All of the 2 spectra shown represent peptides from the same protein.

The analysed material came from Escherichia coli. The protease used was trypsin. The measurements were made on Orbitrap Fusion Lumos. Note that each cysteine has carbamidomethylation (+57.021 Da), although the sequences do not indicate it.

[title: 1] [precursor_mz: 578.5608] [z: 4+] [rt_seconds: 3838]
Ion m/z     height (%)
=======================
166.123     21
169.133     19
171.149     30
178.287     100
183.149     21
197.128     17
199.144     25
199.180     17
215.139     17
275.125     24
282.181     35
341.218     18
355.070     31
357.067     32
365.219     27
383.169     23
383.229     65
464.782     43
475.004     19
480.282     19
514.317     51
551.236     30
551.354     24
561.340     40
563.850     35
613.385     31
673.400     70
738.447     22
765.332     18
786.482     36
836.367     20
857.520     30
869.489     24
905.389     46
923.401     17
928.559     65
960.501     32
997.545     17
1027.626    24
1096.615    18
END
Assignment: HHFEVDASYVVVAALGELAKR
Est. probability: 0.99
Peak assignments:
673.400	y6
786.482	y7
857.520	y8
928.559	y9
464.782	y9^2
1027.626	y10
514.317	y10^2
563.850	y11^2
613.385	y12^2
275.125	b2
551.236	b4
765.332	b6
383.169	b6^2
836.367	b7
923.401	b8
905.389	b8-H2O
171.149	int. VV-CO
199.144	int. VV
341.218	int. VVAA

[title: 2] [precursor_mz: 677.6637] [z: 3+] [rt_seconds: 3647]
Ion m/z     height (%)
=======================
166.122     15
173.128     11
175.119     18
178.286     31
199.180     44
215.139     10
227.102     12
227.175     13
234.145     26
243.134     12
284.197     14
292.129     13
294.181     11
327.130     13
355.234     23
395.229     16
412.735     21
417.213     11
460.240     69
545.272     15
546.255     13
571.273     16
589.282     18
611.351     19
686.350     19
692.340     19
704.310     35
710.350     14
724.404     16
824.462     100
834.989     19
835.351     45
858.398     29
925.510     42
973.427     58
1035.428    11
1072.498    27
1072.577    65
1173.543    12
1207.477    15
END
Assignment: LIQLM[Oxidation]NETVDGDYQTFK
Est. probability: 0.99
Peak assignments:
294.181	y2
395.229	y3
686.350	y5
858.398	y7
973.427	y8
1072.498	y9
1173.543	y10
227.175	b2
355.234	b3
199.180	a2

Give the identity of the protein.
Pyruvate dehydrogenase E1 component (aceE, P0AFG9).

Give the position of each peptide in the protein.
LIQLMNETVDGDYQTFK (311-327), HHFEVDASYVVVAALGELAKR (840-860).

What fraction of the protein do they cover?
4% coverage, from 38 of 887 residues.